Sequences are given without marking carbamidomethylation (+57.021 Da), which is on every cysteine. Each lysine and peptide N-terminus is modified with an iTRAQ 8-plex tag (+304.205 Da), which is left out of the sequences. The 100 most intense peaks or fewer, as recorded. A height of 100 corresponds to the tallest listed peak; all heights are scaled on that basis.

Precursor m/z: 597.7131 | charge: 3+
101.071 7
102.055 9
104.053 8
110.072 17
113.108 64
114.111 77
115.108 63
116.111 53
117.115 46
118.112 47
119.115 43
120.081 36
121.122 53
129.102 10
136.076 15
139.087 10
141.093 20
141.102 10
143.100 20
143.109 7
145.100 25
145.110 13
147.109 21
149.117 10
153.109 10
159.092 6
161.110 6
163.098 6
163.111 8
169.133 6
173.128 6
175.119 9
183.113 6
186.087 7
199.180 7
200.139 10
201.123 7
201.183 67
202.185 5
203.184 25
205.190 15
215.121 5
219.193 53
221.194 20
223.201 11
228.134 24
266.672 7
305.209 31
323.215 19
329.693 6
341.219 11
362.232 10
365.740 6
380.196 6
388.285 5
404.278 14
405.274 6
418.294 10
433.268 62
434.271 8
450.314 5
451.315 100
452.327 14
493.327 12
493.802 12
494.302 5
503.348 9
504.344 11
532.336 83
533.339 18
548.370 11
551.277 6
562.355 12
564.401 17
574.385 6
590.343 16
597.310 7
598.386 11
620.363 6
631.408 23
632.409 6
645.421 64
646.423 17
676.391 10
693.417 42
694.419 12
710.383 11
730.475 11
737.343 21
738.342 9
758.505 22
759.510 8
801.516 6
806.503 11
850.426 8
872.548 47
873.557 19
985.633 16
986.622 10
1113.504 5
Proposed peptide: QVIINLINQK, confident
Elemental formula: C67[13C]14H143N21[15N]2O21
Intensity explained: 55%
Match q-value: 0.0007
Organism: Homo sapiens
Neutral mass: 1790.117 Da
Order not shown by the fragments: N8-Q9
Peak identities: 101.07 (imm Q), 113.11 (tag reporter), 114.11 (tag reporter), 115.11 (tag reporter), 116.11 (tag reporter), 117.12 (tag reporter), 118.11 (tag reporter), 119.12 (tag reporter), 121.12 (tag reporter), 305.21 (whole tag), 341.22 (int IIN), 405.27 (a1+), 433.27 (b1+), 434.27 (b1+ 13C), 451.32 (y1+), 504.34 (a2+), 532.34 (b2+), 533.34 (b2+ 13C), 562.36 (y2-NH3+), 645.42 (b3+), 646.42 (b3+ 13C), 676.39 (y3-NH3+), 693.42 (y3+), 694.42 (y3+ 13C), 758.51 (b4+), 759.51 (b4+ 13C), 806.50 (y4+), 872.55 (b5+), 873.56 (b5+ 13C), 985.63 (b6+)

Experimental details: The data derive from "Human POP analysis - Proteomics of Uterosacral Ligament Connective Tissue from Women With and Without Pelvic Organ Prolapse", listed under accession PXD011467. Source species: Homo sapiens. Recorded for this sample: material: uterosacral ligament connective tissue. Proteins were cut into peptides with trypsin. The data come from Q Exactive.